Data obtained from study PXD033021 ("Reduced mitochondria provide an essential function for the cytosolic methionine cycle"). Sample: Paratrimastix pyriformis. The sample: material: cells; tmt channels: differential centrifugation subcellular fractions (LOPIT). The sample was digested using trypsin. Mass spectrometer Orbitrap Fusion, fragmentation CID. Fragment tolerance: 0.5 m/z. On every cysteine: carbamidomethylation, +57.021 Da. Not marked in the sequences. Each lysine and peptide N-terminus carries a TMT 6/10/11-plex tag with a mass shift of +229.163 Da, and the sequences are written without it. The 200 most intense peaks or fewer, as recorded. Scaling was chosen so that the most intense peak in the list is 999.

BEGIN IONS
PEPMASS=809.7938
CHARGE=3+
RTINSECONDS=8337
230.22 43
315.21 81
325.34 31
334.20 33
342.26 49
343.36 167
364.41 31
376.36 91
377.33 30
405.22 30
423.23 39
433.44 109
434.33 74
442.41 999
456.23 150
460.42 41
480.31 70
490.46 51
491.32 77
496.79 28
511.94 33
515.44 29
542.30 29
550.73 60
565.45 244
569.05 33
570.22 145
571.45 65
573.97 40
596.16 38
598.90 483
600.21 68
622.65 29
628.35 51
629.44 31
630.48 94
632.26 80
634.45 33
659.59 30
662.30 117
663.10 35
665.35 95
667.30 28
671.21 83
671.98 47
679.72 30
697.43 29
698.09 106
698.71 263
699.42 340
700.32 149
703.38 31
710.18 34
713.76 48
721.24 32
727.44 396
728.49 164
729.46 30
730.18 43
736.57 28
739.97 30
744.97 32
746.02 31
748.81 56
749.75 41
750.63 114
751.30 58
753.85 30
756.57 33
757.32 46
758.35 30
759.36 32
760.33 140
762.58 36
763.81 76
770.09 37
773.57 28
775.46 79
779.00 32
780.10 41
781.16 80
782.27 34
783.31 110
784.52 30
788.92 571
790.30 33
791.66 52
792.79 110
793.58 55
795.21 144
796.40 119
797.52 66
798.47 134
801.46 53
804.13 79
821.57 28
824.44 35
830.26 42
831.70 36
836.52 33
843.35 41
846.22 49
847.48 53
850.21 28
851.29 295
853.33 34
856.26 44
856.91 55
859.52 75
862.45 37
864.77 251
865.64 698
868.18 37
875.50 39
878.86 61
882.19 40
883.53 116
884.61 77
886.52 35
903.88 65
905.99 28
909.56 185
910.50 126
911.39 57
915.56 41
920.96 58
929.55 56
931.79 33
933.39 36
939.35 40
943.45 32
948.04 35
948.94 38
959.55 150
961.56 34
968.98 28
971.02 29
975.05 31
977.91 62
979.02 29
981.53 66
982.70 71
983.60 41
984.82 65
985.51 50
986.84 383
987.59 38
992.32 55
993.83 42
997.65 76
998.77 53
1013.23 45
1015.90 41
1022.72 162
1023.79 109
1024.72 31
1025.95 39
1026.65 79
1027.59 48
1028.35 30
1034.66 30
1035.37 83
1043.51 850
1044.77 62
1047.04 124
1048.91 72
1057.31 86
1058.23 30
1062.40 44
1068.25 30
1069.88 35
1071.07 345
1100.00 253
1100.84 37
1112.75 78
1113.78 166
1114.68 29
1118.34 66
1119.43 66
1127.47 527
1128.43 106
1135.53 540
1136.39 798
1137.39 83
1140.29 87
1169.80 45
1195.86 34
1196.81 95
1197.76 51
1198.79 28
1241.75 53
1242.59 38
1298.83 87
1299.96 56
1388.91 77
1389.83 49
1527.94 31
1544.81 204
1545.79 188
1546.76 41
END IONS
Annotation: 630.48 -> y(6)+, 727.44 -> y(7)+ +P, 883.53 -> y(8)+ +R, 442.41 -> y(8)++, 565.45 -> y(10)++ +MD, 760.33 -> y(13)++ +IFE, 986.84 -> y(17)++, 1043.51 -> y(18)++ +I, 343.36 -> b(1)+ +I, 456.23 -> b(2)+ +I, 699.42 -> b(4)+ +NE, 909.56 -> b(6)+ +PL, 1022.72 -> b(7)+ +I, 1169.80 -> b(8)+ +F, 1298.83 -> b(9)+ +E, 1544.81 -> b(11)+ +MD, 851.29 -> b(12)++ +R, 1035.37 -> b(16)++, 1071.07 -> b(17)++ +A, 1127.47 -> b(18)++ +L, 315.21 -> a(1)+, 700.32 -> b(4)+ isotope, 728.49 -> y(7)+ isotope, 884.61 -> y(8)+ isotope, 910.50 -> b(6)+ isotope, 1023.79 -> b(7)+ isotope, 1299.96 -> b(9)+ isotope, 1545.79 -> b(11)+ isotope
Assignment: IINEPLIFEMDRPGLTALR (confident, 99%)
Chemical formula: C107[13C]4H184N27[15N]O30S | Calculated mass: 2426.3558 Da | Precursor mass error: +1.5 ppm | Matched intensity: 35% | Order not fixed by the main ion series: N3-E4, P5-L6, M10-D11, G14-T16